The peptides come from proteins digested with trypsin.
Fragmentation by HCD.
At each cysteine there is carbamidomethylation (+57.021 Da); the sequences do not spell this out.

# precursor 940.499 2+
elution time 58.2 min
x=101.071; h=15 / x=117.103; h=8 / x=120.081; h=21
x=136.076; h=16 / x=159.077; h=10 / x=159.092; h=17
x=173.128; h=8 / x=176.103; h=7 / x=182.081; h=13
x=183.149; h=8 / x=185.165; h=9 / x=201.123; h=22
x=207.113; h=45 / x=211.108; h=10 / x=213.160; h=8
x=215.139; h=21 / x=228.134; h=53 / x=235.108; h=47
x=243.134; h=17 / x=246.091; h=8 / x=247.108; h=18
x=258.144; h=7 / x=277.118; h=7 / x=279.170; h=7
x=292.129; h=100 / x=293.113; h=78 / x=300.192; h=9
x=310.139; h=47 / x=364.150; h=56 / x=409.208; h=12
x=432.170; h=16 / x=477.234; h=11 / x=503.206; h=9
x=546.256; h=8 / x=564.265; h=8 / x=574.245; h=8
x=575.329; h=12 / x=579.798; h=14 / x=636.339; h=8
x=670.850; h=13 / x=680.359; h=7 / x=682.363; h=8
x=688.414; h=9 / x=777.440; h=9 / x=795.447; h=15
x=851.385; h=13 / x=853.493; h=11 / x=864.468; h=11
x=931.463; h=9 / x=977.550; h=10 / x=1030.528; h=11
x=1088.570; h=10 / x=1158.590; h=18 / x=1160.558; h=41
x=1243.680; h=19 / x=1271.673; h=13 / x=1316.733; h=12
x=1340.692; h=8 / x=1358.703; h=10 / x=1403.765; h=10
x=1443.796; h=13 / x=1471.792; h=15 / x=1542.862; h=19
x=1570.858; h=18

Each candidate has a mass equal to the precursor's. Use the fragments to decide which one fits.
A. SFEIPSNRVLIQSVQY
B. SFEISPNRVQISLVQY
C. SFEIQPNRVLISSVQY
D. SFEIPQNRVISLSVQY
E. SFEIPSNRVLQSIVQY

SFEISPNRVQISLVQY, option B.

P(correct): 0.99
Peak assignments:
- y1, 182.081
- y2, 310.139
- y3, 409.208
- y11, 1316.733
- y12, 1403.765
- b2, 235.108
- b3, 364.150
- b4, 477.234
- b5, 564.265
- b8, 931.463
- b9, 1030.528
- b10, 1158.590
- b10(2+), 579.798
- b11, 1271.673
- b11(2+), 636.339
- b12, 1358.703
- b13, 1471.792
- b14, 1570.858
- y2-H2O, 292.129
- y2-NH3, 293.113
- b5-H2O, 546.256
- b12-H2O, 1340.692
- b12-H2O(2+), 670.850
- a2, 207.113
- a11, 1243.680
- a13, 1443.796
- a14, 1542.862
- int. IS-CO, 173.128
- int. LV-CO, 185.165
- int. IS, 201.123
- int. LV, 213.160
- int. EI-CO, 215.139
- int. VQ, 228.134
- int. EI, 243.134
- int. FE, 277.118
- int. SLV, 300.192
- Q immonium, 101.071
- F immonium, 120.081
- Y immonium, 136.076